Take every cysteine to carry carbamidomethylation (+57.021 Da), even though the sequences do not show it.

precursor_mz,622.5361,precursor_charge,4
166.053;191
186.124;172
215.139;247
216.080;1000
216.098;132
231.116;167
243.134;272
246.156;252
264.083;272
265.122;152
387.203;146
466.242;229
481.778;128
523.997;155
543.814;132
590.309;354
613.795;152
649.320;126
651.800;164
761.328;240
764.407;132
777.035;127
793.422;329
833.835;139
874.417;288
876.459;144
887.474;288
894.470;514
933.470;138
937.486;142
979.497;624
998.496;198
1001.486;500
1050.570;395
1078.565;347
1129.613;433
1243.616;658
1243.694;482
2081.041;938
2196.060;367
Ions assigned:
a2 264.083
y4 466.242
y7 793.422
y8-H2O 876.459
y8 894.470
y16(2+) 933.470
y18 2081.041
y19 2196.060
Interpretation: CMDTNDEEREKGKTVEVGRAY
Probability: 90%
Monoisotopic mass: 2486.1166 Da | Precursor error: -0.5 ppm | Explained intensity: 25%

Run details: Species sampled: Caenorhabditis elegans. The sample: strain: syp-4::ha(ie29); gfp::cosa-1(meIs8); genotype: HA-tagged SYP-4, GFP-tagged COSA-1; material: meiotic nuclei from germline; time: young adult (48 hours after L1); medium: peptone-enriched nematode growth medium with E. coli OP50; treatment: bait: anti-HA antibody (SYP-4::HA); extract: anti-HA immunoprecipitation, in-gel digestion. Digestion of the proteins employed chymotrypsin.